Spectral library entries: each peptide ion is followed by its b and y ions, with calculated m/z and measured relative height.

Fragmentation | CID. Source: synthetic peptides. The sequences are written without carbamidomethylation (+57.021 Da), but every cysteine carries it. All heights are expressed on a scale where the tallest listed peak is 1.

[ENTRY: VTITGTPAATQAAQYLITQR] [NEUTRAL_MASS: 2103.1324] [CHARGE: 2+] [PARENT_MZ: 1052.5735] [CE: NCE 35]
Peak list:
* {303.178, 0.01} y2
* {314.207, 0.01} b3
* {404.225, 0.37} y3
* {415.255, 0.02} b4
* {472.277, 0.01} b5
* {517.309, 0.25} y4
* {573.324, 0.05} b6
* {596.328, 0.01} y10^2
* {630.393, 0.21} y5
* {646.852, 0.01} y11^2
* {670.377, 0.01} b7
* {682.370, 0.01} y12^2
* {741.414, 0.02} b8
* {766.415, 0.13} y14^2
* {793.457, 0.30} y6
* {812.451, 0.04} b9
* {816.939, 0.07} y15^2
* {895.973, 0.13} y17^2
* {913.499, 0.02} b10
* {921.515, 0.21} y7
* {992.552, 0.23} y8
* {1041.557, 0.01} b11
* {1063.589, 0.25} y9
* {1112.595, 0.05} b12
* {1183.632, 0.04} b13
* {1191.648, 0.19} y10
* {1292.696, 0.36} y11
* {1311.690, 0.06} b14
* {1363.733, 0.20} y12
* {1434.770, 0.07} y13
* {1474.754, 0.05} b15
* {1531.823, 1.00} y14
* {1587.838, 0.05} b16
* {1632.870, 0.04} y15
* {1689.892, 0.06} y16
* {1700.922, 0.10} b17
* {1790.940, 0.01} y17
* {1801.969, 0.01} b18
* {1904.024, 0.01} y18
* {1930.028, 0.02} b19

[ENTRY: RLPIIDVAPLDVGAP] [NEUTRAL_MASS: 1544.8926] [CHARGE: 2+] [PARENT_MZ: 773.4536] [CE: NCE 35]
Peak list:
* {244.129, 0.01} y3
* {270.192, 0.01} b2
* {343.198, 0.01} y4
* {367.245, 0.01} b3
* {458.225, 0.01} y5
* {480.329, 0.01} b4
* {544.845, 0.01} b10^2
* {571.309, 0.01} y6
* {593.413, 0.02} b5
* {602.358, 0.03} b11^2
* {651.893, 0.06} b12^2
* {668.361, 0.09} y7
* {680.403, 0.20} b13^2
* {708.440, 0.01} b6
* {715.922, 1.00} b14^2
* {739.398, 0.04} y8
* {807.509, 0.06} b7
* {838.467, 0.01} y9
* {878.546, 0.13} b8
* {953.494, 0.01} y10
* {975.599, 0.01} b9
* {1066.578, 0.01} y11
* {1088.683, 0.01} b10
* {1203.710, 0.02} b11
* {1276.715, 0.01} y13
* {1302.778, 0.03} b12
* {1359.799, 0.01} b13
* {1389.799, 0.01} y14
* {1430.837, 0.04} b14

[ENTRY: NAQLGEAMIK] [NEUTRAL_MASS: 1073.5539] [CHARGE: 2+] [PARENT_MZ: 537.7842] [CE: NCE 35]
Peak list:
* {186.087, 0.08} b2
* {260.197, 0.06} y2
* {296.162, 0.02} y5^2
* {314.146, 0.37} b3
* {324.673, 0.01} y6^2
* {381.215, 0.01} y7^2
* {391.237, 0.07} y3
* {427.230, 0.49} b4
* {445.244, 0.26} y8^2
* {462.274, 0.11} y4
* {480.763, 0.13} y9^2
* {484.251, 0.04} b5
* {591.317, 0.07} y5
* {613.294, 0.05} b6
* {648.339, 1.00} y6
* {684.331, 0.04} b7
* {761.423, 0.73} y7
* {815.372, 0.06} b8
* {889.481, 0.43} y8
* {928.456, 0.16} b9
* {960.518, 0.01} y9

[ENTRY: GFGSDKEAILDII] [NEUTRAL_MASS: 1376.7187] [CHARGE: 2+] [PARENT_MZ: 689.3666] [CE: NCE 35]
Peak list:
* {205.097, 0.01} b2
* {245.186, 0.04} y2
* {262.119, 0.01} b3
* {349.151, 0.01} b4
* {360.213, 0.03} y3
* {361.161, 0.01} b7^2
* {396.680, 0.01} b8^2
* {453.222, 0.02} b9^2
* {464.178, 0.01} b5
* {473.297, 0.06} y4
* {509.764, 0.04} b10^2
* {515.295, 0.01} y9^2
* {558.811, 0.07} y10^2
* {567.277, 0.95} b11^2
* {586.381, 0.02} y5
* {587.322, 0.01} y11^2
* {592.273, 0.02} b6
* {623.819, 1.00} b12^2
* {657.418, 0.02} y6
* {721.315, 0.02} b7
* {786.461, 0.01} y7
* {792.352, 0.06} b8
* {905.436, 0.26} b9
* {914.556, 0.01} y8
* {1018.520, 0.22} b10
* {1029.583, 0.01} y9
* {1116.615, 0.01} y10
* {1133.547, 0.44} b11
* {1173.636, 0.01} y11
* {1246.631, 0.02} b12

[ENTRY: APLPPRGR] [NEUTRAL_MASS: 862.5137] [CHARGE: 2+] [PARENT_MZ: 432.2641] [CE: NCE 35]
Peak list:
* {169.097, 0.13} b2
* {175.119, 0.16} y1
* {232.140, 0.08} y2
* {243.151, 0.05} y4^2
* {282.181, 0.13} b3
* {291.677, 1.00} y5^2
* {345.208, 0.12} b7^2
* {348.219, 0.25} y6^2
* {379.234, 0.11} b4
* {388.242, 0.34} y3
* {396.746, 0.45} y7^2
* {476.287, 0.09} b5
* {485.294, 0.17} y4
* {582.347, 0.63} y5
* {632.388, 0.04} b6
* {689.409, 0.09} b7
* {695.431, 0.07} y6